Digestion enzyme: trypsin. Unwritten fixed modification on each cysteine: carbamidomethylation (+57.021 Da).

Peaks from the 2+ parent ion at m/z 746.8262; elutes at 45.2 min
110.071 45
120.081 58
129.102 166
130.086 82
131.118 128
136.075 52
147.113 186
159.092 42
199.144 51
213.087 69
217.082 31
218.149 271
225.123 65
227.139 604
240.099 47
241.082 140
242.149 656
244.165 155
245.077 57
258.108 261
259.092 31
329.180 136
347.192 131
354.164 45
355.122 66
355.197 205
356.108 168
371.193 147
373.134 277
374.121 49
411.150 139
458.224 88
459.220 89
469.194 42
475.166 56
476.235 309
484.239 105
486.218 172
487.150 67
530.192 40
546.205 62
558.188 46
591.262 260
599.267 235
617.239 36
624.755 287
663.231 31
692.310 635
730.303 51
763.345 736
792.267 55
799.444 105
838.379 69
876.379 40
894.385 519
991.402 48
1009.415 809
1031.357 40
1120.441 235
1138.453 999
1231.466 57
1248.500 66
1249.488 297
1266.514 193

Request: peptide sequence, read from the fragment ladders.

Taking the precursor at m/z 746.8262 with its charge of 2+, we get a neutral mass of 1491.638 Da.

The y series is read from the C-terminus and starts from water plus a proton (19.018):
y1 147.113: +128.095 = K
y2 218.149: +71.036 = A
y3 347.192: +129.043 = E
y4 476.235: +129.043 = E
y5 591.262: +115.027 = D
y6 692.310: +101.048 = T
y7 763.345: +71.035 = A
y8 894.385: +131.040 = M
y9 1009.415: +115.030 = D
y10 1138.453: +129.038 = E
y11 1266.514: +128.061 = Q
Gap from the last y ion to MH+: 226.13 = an unresolved gap

b series | from N-terminus | start H+ (1.007):
b? 227.139: +226.132 = an unresolved gap
b? 355.197: +128.058 = Q
b? 484.239: +129.042 = E
b? 599.267: +115.028 = D
b? 730.303: +131.036 = M

The steps fix (226.132 Da)QEDMATDEEAK, where a mass stands for residues that they leave open.

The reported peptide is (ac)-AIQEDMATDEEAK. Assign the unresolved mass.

(ac)-AI accounts for the 226.132 gap (calc. 226.132).
Its calculated mass is 1491.640 Da, and the precursor gives 1491.638.

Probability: 0.99
Assignments: 129.102 -> y1-H2O; 130.086 -> y1-NH3; 147.113 -> y1; 199.144 -> a2; 217.082 -> int(TD); 218.149 -> y2; 227.139 -> b2; 240.099 -> int(QE-H2O); 241.082 -> int(EE-H2O); 242.149 -> int(IQ); 245.077 -> int(ED); 258.108 -> int(QE); 259.092 -> int(EE); 329.180 -> y3-H2O; 347.192 -> y3; 355.122 -> int(QED-H2O); 355.197 -> b3; 356.108 -> int(DEE-H2O); 371.193 -> int(IQE); 373.134 -> int(QED); 374.121 -> int(DEE); 458.224 -> y4-H2O; 475.166 -> int(TDEE); 476.235 -> y4; 484.239 -> b4; 486.218 -> int(IQED); 591.262 -> y5; 599.267 -> b5; 624.755 -> y11-H2O(2+); 692.310 -> y6; 730.303 -> b6; 763.345 -> y7; 876.379 -> y8-H2O; 894.385 -> y8; 991.402 -> y9-H2O; 1009.415 -> y9; 1120.441 -> y10-H2O; 1138.453 -> y10; 1248.500 -> y11-H2O; 1249.488 -> y11-NH3; 1266.514 -> y11